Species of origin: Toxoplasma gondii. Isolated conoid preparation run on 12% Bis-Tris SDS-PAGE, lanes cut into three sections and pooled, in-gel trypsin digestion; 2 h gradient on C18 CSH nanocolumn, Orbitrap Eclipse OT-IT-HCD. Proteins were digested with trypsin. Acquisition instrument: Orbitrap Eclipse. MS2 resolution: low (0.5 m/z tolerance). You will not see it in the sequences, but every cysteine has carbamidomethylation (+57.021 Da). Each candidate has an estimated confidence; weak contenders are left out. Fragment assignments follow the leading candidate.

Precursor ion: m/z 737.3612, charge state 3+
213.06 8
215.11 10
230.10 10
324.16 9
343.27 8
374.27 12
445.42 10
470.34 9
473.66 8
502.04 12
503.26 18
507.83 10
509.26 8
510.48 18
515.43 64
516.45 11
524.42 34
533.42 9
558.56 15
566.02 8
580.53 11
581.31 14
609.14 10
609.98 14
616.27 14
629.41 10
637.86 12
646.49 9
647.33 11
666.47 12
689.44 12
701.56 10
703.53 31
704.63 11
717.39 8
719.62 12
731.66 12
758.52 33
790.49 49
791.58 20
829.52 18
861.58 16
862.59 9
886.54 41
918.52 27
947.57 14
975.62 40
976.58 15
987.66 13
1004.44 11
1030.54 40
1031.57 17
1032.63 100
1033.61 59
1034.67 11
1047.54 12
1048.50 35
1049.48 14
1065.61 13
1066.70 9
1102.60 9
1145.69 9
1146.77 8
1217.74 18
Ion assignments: 374.27: y3; 503.26: y4; 703.53: y6; 790.49: y7; 861.58: y8; 918.52: y9; 975.62: y10; 1145.69: y12; 230.10: b2; 1065.61: b11; 533.42: b11++; 343.27: y6-H2O++; 509.26: b5-H2O; 717.39: b7-H2O; 1047.54: b11-H2O; 524.42: b11-H2O++; 637.86: b14-H2O++; 666.47: b15-H2O++; 1032.63: y11 or b22++; 731.66: p-H2O+++; 704.63: y6 isotope; 791.58: y7 isotope; 862.59: y8 isotope; 976.58: y10 isotope; 1066.70: b11 isotope
What it could be:
- QTEPAHADGGTLGGGASSLENLK - 0.99
Molecular formula: C91H148N28O36
Calculated mass: 2209.0611 Da
Error: +0.3 ppm
Explained intensity: 43%
Bonds covered: 9 of 22
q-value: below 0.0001
Residues whose order the peaks leave open: Q1-T2, E3-T11, L12-G13, S18-L19, N21-K23